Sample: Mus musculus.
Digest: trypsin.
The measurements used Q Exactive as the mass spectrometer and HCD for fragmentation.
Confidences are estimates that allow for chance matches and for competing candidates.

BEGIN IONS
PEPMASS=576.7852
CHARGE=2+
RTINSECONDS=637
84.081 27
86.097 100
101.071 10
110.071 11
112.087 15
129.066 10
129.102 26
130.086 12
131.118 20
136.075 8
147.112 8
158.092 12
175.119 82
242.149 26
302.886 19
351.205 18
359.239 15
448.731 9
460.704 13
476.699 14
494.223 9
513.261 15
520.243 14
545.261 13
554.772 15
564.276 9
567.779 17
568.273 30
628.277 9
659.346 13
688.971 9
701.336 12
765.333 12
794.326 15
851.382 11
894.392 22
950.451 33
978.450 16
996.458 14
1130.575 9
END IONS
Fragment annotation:
| m/z | ion |
|---|---|
| 175.12 | y1 +R |
| 359.24 | y3 +LA |
| 659.35 | y6 +NGE |
| 520.24 | y9^2+ +QTE[+21.9819] |
| 242.15 | b2 +LQ |
| 494.22 | b4 +TE[+21.9819] |
| 794.33 | b7 +NGE |
| 978.45 | b9 +LA |
| 158.09 | y1-NH3 |
| 894.39 | y8-NH3 |
| 950.45 | a9 |
| 567.78 | prec-H2O^2+ |
| 568.27 | prec-NH3^2+ |
| 86.10 | Imm-L/I |
| 101.07 | Imm-Q |
| 112.09 | Imm-R-NH3 |
Possible identities: {"LQTENGELAR + a sodium ion in place of a proton (+21.982 Da) (site open)": "fairly high, 90%"}
Protein's organism: Mus musculus; Measured neutral mass: 1151.556 Da